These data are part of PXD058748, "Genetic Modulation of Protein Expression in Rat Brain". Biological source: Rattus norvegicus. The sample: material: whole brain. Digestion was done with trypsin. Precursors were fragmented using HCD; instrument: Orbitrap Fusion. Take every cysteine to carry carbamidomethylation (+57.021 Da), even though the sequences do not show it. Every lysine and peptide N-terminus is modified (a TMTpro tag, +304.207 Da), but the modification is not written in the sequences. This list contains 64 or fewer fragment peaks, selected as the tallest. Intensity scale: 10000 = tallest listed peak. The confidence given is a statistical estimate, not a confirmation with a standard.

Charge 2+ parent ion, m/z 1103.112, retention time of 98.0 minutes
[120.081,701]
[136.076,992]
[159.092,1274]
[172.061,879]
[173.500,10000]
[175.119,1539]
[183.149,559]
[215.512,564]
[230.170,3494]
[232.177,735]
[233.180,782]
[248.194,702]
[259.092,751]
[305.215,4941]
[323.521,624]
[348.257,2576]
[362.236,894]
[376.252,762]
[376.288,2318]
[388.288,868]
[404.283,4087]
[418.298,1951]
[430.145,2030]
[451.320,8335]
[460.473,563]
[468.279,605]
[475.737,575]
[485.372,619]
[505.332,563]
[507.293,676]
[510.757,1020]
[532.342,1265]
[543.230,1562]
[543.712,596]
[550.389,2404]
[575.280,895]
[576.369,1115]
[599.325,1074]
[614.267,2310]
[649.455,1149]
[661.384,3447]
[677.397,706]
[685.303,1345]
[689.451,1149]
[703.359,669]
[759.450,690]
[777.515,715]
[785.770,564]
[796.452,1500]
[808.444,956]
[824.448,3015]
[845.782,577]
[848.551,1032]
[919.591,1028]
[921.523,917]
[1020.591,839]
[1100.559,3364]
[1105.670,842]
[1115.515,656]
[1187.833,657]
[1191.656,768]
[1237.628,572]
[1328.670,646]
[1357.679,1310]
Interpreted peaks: y1 = 451.320 | y2 = 550.389 | y3 = 649.455 | y4 = 777.515 | y5 = 848.551 | y6 = 919.591 | y7 = 1105.670 | b1 = 404.283 | b2 = 532.342 | b3 = 661.384 | b4 = 824.448 | b6 = 1100.559 | b8 = 1357.679 | a1 = 376.288 | a4 = 796.452 | F immonium = 120.081 | Y immonium = 136.076 | W immonium = 159.092 | tag ion = 305.215
Potential peptides:
1. VQEYFEWAAQVVK 0.99
Modified residues: only the fixed ones
Matched intensity: 45%
Cleavages seen: 11 of 12
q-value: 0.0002
Precursor neutral mass: 2204.209 Da
Order not shown by the fragments: F5-E6